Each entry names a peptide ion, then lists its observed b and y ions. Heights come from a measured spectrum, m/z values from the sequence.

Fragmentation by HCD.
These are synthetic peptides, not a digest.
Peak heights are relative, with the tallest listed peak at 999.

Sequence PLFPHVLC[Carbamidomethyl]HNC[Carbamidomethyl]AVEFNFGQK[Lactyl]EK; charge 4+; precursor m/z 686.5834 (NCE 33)
147.1128 / 89 <y(1)+>
211.1441 / 439 <b(2)+>
276.1554 / 90 <y(2)+>
296.6657 / 98 <b(5)++>
308.1591 / 11 <y(7)+++>
346.2000 / 37 <b(6)++>
358.2125 / 203 <b(3)+>
404.7136 / 78 <y(6)++>
455.2653 / 40 <b(4)+>
461.7351 / 13 <y(7)++>
476.2715 / 423 <y(3)+>
592.3242 / 78 <b(5)+>
604.3301 / 150 <y(4)+>
661.3515 / 999 <y(5)+>
691.3926 / 90 <b(6)+>
723.8421 / 15 <b(12)++>
804.4767 / 48 <b(7)+>
808.4199 / 516 <y(6)+>
922.4629 / 264 <y(7)+>
968.4532 / 93 <b(16)++>
1069.5312 / 137 <y(8)+>
1198.5739 / 88 <y(9)+>
1297.6423 / 18 <y(10)+>

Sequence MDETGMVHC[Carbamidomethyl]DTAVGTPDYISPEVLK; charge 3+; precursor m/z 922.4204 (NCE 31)
147.1128 / 330 <y(1)+>
247.0747 / 215 <b(2)+>
260.1969 / 115 <y(2)+>
359.2653 / 180 <y(3)+>
376.1173 / 62 <b(3)+>
477.1650 / 33 <b(4)+>
488.3079 / 36 <y(4)+>
531.1961 / 56 <b(9)++>
580.8135 / 528 <y(10)++>
585.3607 / 659 <y(5)+>
631.3373 / 57 <y(11)++>
665.2269 / 125 <b(6)+>
672.3926 / 480 <y(6)+>
674.7520 / 55 <b(12)++>
709.3823 / 161 <y(13)++>
724.2861 / 97 <b(13)++>
752.7969 / 34 <b(14)++>
785.4767 / 292 <y(7)+>
795.4247 / 16 <y(15)++>
901.3542 / 60 <b(8)+>
948.5400 / 379 <y(8)+>
1061.3849 / 8 <b(9)+>
1063.5670 / 520 <y(9)+>
1116.5374 / 10 <y(20)++>
1160.6198 / 999 <y(10)+>
1176.4119 / 42 <b(10)+>
1195.5720 / 15 <y(22)++>
1203.9979 / 18 <b(22)++>
1260.0933 / 57 <y(23)++>
1261.6675 / 33 <y(11)+>
1277.4595 / 60 <b(11)+>
1317.6067 / 98 <y(24)++>
1318.6890 / 282 <y(12)+>
1348.4966 / 121 <b(12)+>
1417.7573 / 60 <y(13)+>
1447.5651 / 75 <b(13)+>
1488.7944 / 77 <y(14)+>
1504.5865 / 92 <b(14)+>
1605.6342 / 121 <b(15)+>

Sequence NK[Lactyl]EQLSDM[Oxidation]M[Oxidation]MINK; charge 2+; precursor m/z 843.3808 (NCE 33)
147.1128 / 233 <y(1)+>
261.1557 / 229 <y(2)+>
315.1663 / 999 <b(2)+>
374.2398 / 91 <y(3)+>
444.2089 / 116 <b(3)+>
1001.4100 / 84 <y(8)+>
1114.4941 / 68 <y(9)+>

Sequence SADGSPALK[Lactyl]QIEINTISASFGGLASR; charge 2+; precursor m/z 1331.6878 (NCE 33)
159.0764 / 40 <b(2)+>
175.1190 / 166 <y(1)+>
262.1510 / 74 <y(2)+>
274.1034 / 29 <b(3)+>
331.1248 / 146 <b(4)+>
333.1881 / 154 <y(3)+>
418.1569 / 42 <b(5)+>
446.2722 / 49 <y(4)+>
503.2936 / 83 <y(5)+>
515.2096 / 36 <b(6)+>
560.3151 / 265 <y(6)+>
586.2467 / 115 <b(7)+>
699.3308 / 131 <b(8)+>
707.3835 / 166 <y(7)+>
794.4155 / 394 <y(8)+>
865.4526 / 242 <y(9)+>
899.4469 / 113 <b(9)+>
952.4847 / 944 <y(10)+>
1027.5055 / 70 <b(10)+>
1065.5687 / 334 <y(11)+>
1123.1129 / 81 <y(21)++>
1140.5895 / 45 <b(11)+>
1166.6165 / 342 <y(12)+>
1166.6290 / 342 <y(22)++>
1280.6593 / 991 <y(13)+>
1393.7434 / 566 <y(14)+>
1522.7860 / 999 <y(15)+>
1635.8701 / 552 <y(16)+>
1763.9286 / 616 <y(17)+>
1964.0447 / 350 <y(18)+>

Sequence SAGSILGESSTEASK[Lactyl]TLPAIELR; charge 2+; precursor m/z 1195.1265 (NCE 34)
159.0764 / 81 <b(2)+>
175.1190 / 259 <y(1)+>
216.0979 / 73 <b(3)+>
288.2030 / 229 <y(2)+>
303.1299 / 150 <b(4)+>
416.2140 / 53 <b(5)+>
417.2456 / 169 <y(3)+>
529.2980 / 45 <b(6)+>
530.3297 / 37 <y(4)+>
601.3668 / 39 <y(5)+>
698.4196 / 999 <y(6)+>
715.3621 / 44 <b(8)+>
811.5036 / 195 <y(7)+>
912.5513 / 265 <y(8)+>
1112.6674 / 135 <y(9)+>
1199.6995 / 235 <y(10)+>
1270.7366 / 296 <y(11)+>
1399.7792 / 168 <y(12)+>
1500.8268 / 129 <y(13)+>
1587.8589 / 133 <y(14)+>
1674.8909 / 242 <y(15)+>
1803.9335 / 83 <y(16)+>
1860.9550 / 224 <y(17)+>
1974.0389 / 82 <y(18)+>

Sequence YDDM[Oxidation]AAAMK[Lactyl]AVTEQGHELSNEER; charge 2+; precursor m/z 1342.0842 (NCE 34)
175.1190 / 999 <y(1)+>
394.1245 / 661 <b(3)+>
433.2041 / 879 <y(3)+>
634.2791 / 634 <y(5)+>
876.4058 / 744 <y(7)+>
1070.4861 / 688 <y(9)+>
1428.6350 / 818 <y(12)+>
1598.7405 / 692 <y(14)+>